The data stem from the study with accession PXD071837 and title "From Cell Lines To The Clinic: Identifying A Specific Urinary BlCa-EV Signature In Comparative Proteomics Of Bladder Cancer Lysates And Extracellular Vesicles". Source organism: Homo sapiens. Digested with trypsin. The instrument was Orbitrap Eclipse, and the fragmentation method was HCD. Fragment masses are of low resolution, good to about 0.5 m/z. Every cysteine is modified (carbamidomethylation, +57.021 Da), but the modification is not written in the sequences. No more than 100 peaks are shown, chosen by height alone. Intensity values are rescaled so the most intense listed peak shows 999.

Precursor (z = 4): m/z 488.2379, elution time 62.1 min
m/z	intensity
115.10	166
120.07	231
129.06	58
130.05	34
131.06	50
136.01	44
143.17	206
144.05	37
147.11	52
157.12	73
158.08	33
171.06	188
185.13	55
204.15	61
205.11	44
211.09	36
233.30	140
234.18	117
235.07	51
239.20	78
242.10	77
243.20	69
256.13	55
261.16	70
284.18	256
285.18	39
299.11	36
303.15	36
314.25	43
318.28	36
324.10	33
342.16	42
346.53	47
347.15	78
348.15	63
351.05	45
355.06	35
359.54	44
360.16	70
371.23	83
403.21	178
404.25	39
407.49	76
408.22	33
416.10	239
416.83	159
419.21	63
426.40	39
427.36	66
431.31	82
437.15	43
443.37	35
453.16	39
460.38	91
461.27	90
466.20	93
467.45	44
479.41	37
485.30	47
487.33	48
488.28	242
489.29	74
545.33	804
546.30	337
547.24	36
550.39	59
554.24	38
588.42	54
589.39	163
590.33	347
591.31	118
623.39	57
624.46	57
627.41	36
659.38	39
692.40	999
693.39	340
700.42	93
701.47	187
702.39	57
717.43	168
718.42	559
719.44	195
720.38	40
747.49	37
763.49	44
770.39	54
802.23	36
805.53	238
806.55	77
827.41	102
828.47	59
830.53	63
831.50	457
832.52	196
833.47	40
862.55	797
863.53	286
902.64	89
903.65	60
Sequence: PSAGSGGGGFGGSAAVAAATASGGK
ID confidence: 90%
PTMs: none
Theoretical neutral mass: 1948.9239 Da
Precursor mass error: -0.7 ppm
Matched intensity: 7%
Cleavages seen: 6 of 24
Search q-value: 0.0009
Taxon: Homo sapiens
Observed mass: 1948.922 Da
Residues the ladder does not order: P1-S2, G4-T20, A21-S22
Peak identities:
| m/z | ion |
|---|---|
| 147.11 | y1 |
| 204.15 | y2 |
| 261.16 | y3 |
| 419.21 | y5 |
| 185.13 | b2 |
| 256.13 | b3 |
| 902.64 | b24^2+ |
| 416.83 | y10^2+ or b11^2+ |
| 120.07 | F immonium |